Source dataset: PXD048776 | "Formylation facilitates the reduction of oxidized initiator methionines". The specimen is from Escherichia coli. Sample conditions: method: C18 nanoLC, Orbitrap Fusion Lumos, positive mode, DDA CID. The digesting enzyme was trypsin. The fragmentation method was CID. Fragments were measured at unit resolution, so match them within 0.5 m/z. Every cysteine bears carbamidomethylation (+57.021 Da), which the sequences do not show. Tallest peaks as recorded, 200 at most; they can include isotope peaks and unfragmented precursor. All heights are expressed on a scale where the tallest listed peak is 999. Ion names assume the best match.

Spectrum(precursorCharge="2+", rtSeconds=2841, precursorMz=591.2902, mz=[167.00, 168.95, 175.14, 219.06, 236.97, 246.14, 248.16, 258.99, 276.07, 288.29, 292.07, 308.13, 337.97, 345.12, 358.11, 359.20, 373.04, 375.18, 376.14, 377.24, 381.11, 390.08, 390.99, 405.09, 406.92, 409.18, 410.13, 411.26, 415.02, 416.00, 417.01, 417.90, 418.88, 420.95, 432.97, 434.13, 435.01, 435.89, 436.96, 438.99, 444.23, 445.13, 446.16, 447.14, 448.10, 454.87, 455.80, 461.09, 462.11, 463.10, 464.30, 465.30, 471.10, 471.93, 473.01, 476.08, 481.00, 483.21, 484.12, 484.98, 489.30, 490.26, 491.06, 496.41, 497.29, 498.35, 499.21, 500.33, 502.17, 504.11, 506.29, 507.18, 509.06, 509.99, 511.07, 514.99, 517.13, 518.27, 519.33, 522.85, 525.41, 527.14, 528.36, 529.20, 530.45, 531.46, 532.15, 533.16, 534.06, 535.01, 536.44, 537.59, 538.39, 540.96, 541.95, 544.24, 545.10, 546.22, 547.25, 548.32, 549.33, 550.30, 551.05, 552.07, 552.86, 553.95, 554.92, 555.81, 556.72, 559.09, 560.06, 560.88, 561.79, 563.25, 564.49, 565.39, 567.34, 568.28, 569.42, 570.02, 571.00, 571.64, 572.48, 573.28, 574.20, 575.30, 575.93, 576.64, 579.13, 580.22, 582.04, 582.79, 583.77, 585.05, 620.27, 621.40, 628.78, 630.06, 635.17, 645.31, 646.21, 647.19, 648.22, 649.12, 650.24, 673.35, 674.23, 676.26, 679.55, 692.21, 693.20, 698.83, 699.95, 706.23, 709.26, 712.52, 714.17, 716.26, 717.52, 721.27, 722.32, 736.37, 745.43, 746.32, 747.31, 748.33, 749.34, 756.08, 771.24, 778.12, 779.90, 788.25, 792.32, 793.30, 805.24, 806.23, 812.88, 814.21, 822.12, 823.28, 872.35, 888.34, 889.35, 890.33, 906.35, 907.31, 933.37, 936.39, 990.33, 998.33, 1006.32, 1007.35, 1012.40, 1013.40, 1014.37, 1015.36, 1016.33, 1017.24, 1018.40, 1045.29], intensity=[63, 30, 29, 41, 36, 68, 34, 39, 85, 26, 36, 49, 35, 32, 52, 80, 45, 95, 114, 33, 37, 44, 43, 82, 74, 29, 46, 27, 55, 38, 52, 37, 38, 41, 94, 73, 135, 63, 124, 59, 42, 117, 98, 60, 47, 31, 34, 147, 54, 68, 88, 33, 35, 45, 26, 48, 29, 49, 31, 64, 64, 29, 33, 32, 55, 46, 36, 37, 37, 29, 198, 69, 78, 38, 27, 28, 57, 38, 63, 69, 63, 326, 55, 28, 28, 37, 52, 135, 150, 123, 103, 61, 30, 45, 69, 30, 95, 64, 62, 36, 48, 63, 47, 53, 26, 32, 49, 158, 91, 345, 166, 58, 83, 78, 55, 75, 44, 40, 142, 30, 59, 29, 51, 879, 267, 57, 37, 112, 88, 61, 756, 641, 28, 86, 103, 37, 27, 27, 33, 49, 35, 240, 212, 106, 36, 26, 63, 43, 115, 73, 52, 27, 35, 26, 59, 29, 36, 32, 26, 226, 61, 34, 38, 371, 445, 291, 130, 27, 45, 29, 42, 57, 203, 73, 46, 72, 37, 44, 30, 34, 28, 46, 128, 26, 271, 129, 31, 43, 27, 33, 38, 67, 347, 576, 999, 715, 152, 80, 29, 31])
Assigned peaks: 246.14 [y2 +AR] | 359.20 [y3 +L] | 506.29 [y4 +F] | 620.27 [y5 +N] | 721.27 [y6 +T] | 792.32 [y7 +A] | 906.35 [y8 +N] | 276.07 [b2 +M[Oxidation]Q] | 390.08 [b3 +N] | 461.09 [b4 +A] | 676.26 [b6 +TN] | 823.28 [b7 +F] | 936.39 [b8 +L] | 1007.35 [b9 +A] | 889.35 [y8-NH3] | 258.99 [b2-NH3] | 373.04 [b3-NH3] | 545.10 [b5-NH3] | 805.24 [b7-H2O] | 806.23 [b7-NH3] | 990.33 [b9-NH3] | 582.04 [p-H2O^2+] | 462.11 [b4 13C] | 507.18 [y4 13C] | 621.40 [y5 13C] | 722.32 [y6 13C] | 793.30 [y7 13C] | 890.33 [y8-NH3 13C] | 907.31 [y8 13C]
Ranked matches:
#1 M[Oxidation]QNATNFLAR - firm, 99%
Modifications: oxidation on M1
Theoretical neutral mass: 1180.5659 Da
Explained intensity: 18%
Bond coverage: 8 of 9
Protein match: Uncharacterized protein YagN (yagN, P71297)
Species: Escherichia coli
Neutral mass: 1180.566 Da